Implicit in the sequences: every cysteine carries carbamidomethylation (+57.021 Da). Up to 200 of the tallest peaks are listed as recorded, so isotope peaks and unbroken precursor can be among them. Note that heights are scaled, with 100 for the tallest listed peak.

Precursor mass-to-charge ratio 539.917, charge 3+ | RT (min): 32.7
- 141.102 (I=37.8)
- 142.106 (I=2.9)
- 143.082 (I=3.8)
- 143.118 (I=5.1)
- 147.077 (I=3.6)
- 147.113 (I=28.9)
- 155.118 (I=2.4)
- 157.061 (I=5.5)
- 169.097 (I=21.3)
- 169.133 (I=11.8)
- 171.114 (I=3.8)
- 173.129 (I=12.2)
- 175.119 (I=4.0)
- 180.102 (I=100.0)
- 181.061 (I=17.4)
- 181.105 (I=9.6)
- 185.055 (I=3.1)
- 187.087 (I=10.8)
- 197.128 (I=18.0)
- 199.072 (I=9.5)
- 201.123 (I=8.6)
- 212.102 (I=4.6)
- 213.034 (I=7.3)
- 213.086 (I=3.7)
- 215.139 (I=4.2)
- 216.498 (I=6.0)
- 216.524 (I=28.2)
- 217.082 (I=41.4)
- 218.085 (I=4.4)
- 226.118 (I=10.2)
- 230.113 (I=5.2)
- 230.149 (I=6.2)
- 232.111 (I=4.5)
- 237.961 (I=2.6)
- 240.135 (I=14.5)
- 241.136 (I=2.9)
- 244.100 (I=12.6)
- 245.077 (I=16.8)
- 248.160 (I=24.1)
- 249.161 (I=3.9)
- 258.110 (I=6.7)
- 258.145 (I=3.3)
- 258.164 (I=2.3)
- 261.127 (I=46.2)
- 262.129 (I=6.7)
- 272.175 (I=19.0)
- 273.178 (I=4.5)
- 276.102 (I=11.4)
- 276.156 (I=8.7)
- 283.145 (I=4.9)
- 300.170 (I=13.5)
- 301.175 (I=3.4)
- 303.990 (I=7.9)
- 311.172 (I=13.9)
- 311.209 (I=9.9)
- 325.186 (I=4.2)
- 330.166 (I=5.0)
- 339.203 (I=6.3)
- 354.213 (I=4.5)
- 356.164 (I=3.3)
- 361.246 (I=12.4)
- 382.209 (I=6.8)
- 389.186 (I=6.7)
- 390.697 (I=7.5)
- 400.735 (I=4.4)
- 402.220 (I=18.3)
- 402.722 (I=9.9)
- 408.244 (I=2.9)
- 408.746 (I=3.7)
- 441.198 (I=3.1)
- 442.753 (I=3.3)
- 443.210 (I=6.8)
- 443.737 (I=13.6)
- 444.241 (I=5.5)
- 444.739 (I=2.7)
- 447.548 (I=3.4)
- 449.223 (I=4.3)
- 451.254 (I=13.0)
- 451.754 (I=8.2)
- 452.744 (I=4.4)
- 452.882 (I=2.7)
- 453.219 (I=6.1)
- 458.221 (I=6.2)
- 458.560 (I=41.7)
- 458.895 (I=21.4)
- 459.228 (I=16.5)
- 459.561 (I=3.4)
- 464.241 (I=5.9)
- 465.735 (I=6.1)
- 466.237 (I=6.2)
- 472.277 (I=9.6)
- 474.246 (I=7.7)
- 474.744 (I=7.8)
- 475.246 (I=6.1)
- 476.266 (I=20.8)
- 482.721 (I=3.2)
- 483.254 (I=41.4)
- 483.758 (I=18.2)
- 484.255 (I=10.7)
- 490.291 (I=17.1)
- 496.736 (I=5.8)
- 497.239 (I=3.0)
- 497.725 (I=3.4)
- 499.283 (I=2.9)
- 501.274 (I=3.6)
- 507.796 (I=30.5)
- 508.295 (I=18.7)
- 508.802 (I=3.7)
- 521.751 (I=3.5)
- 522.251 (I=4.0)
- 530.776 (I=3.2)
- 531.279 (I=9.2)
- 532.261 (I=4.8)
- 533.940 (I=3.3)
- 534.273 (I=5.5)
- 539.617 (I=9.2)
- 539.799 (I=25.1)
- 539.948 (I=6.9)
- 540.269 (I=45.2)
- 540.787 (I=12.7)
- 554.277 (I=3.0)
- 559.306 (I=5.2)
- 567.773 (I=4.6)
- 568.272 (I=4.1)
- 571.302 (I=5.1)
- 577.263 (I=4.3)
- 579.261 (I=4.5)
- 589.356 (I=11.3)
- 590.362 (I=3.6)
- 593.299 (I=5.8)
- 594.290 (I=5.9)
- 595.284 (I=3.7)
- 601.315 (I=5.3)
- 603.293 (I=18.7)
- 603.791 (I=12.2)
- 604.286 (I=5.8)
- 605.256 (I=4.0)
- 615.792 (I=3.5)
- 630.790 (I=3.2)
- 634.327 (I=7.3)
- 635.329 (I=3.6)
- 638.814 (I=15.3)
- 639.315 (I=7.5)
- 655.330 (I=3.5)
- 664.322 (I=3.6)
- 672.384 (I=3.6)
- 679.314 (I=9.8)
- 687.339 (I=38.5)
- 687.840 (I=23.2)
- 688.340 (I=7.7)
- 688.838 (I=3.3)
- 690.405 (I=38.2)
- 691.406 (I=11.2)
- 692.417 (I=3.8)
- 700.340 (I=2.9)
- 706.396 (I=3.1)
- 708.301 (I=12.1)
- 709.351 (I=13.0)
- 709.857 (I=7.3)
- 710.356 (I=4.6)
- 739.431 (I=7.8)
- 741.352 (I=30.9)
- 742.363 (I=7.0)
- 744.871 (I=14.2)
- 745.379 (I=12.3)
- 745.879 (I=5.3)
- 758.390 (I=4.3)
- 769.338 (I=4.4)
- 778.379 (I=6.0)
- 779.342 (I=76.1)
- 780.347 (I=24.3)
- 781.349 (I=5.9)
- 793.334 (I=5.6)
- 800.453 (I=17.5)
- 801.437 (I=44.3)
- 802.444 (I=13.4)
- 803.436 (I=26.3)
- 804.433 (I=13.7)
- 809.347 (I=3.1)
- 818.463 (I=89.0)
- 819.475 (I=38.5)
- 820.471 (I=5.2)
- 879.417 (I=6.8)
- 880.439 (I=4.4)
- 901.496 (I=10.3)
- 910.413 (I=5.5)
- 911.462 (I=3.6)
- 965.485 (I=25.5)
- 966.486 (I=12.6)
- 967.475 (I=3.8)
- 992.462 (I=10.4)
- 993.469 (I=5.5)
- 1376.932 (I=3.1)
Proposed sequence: no reliable match
Observed mass: 1616.729 Da

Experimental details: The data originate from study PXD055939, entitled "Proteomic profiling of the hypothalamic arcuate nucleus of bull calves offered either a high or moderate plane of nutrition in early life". The sample was taken from Bos taurus. Sample conditions: material: hypothalamic arcuate nucleus. The digesting enzyme was trypsin. These are HCD spectra acquired on Q Exactive HF.